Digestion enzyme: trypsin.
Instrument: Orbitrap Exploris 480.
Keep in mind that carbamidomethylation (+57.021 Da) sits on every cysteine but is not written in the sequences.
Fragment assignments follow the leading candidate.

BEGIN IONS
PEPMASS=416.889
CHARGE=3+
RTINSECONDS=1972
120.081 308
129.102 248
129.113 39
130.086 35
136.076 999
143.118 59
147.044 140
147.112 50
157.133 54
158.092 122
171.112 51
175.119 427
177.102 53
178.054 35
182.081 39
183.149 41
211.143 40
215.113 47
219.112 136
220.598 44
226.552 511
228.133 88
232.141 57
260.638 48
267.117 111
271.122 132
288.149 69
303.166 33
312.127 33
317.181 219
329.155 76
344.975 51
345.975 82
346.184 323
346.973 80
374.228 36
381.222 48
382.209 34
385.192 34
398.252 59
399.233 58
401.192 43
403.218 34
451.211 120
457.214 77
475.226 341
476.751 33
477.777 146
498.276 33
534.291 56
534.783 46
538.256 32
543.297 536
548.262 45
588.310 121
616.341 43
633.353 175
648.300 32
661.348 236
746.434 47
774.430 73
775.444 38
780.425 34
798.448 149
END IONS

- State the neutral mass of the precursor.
  The calculation (m/z − 1.00728) × 3 returns 1247.645 Da.

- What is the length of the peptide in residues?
  The peptide is 10 residues long.

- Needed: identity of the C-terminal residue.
  Arginine, i.e. R.

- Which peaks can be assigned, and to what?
  129.113 → imm R
136.076 → imm Y
158.092 → y(1)-NH3
175.119 → y(1)
183.149 → internal PL-CO
211.143 → internal PL
215.113 → y(2)-NH3
232.141 → y(2)
267.117 → a(2)
288.149 → internal MR
329.155 → y(3)-NH3
346.184 → y(3)
451.211 → b(3)
457.214 → y(4)-H2O
475.226 → y(4)
477.777 → y(8)++
534.291 → y(9)-H2O++
534.783 → y(9)-NH3++
543.297 → y(9)++
548.262 → b(4)
588.310 → y(5)
633.353 → a(5)
661.348 → b(5)
746.434 → a(6)
774.430 → b(6)
798.448 → y(7)

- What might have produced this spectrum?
  YMRPLLENGR, 99%

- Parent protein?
  DNA gyrase subunit B (gyrB, H9UCD7), residues 521 to 530.